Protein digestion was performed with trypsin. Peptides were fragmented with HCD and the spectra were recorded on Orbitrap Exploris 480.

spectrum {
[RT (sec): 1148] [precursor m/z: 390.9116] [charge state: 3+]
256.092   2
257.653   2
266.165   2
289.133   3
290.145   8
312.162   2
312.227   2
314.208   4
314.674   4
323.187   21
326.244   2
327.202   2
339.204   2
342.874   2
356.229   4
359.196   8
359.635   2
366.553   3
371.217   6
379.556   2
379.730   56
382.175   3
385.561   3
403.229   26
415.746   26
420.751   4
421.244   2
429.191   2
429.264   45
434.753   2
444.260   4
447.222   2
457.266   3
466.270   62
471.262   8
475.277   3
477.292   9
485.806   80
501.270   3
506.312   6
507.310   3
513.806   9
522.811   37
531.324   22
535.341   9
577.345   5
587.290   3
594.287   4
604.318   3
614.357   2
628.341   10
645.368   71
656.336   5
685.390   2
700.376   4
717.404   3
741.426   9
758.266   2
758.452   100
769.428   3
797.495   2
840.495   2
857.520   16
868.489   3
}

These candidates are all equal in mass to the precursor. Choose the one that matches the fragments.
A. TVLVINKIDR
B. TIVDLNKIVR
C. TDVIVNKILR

Answer: A (TVLVINKIDR). Tally of matched b and y ions: 13 for A, 4 for B and 1 for C.

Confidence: confident, 99%
Fragment ions: {"257.653": "y4-NH3^2", "266.165": "y4^2", "290.145": "y2", "312.227": "internal VLV", "314.208": "b3", "314.674": "y5-NH3^2", "323.187": "y5^2", "326.244": "internal LVI", "327.202": "internal VIN", "356.229": "internal INK", "371.217": "y6-NH3^2", "379.730": "y6^2", "403.229": "y3", "420.751": "y7-NH3^2", "429.264": "y7^2", "477.292": "y8-NH3^2", "485.806": "y8^2", "531.324": "y4", "535.341": "y9^2", "628.341": "y5-NH3", "645.368": "y5", "741.426": "y6-NH3", "758.452": "y6", "840.495": "y7-NH3", "857.520": "y7"}